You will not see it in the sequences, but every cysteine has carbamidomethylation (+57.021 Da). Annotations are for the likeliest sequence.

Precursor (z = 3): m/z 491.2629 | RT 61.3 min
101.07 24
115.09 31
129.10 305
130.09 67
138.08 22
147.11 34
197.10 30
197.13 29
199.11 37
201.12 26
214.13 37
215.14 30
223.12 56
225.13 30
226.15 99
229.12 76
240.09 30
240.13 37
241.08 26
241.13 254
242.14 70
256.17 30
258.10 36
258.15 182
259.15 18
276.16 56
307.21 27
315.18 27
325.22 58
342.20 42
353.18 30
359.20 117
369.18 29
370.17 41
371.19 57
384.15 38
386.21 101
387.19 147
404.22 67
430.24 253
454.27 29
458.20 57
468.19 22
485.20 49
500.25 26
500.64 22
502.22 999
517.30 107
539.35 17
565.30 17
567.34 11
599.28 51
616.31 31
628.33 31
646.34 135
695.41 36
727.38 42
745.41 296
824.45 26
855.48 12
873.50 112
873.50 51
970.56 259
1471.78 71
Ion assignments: b4 502.22, y1-H2O 129.10, y6 745.41, y8 970.56, b2-NH3 241.13, b2 258.15, b3 387.19, y5 646.34, a3 359.20, y4 517.30, y3-H2O 386.21, internal PK 226.15, internal VE 229.12, parent 1471.78, y3 404.22, internal PKV 325.22, internal EIQ 371.19, y2 276.16, b5 599.28, y7 873.50, b4-NH3 485.20, b6 727.38, b3-NH3 370.17, internal PKVEIQ 695.41, y1 147.11, y5-H2O 628.33, internal EIQ-H2O 353.18, b3-H2O 369.18, internal PKVE 454.27, immonium Q 101.07, y4 2+ 259.15, y7-H2O 855.48
Proposed peptide: TREDPKVEIQEK (99%)
Mods: none; Formula: C62H106N18O23; Monoisotopic mass: 1470.7678 Da; Precursor mass error: -0.6 ppm; Bond coverage: 10 of 11; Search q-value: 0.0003; Neutral mass: 1470.767 Da

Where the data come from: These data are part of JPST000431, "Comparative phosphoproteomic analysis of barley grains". Sample details: organism: Hordeum vulgare; material: seed embryo; extract: phosphopeptide enrichment (HAMMOC). The proteins were cleaved with trypsin. Instrument for these spectra: TripleTOF 5600.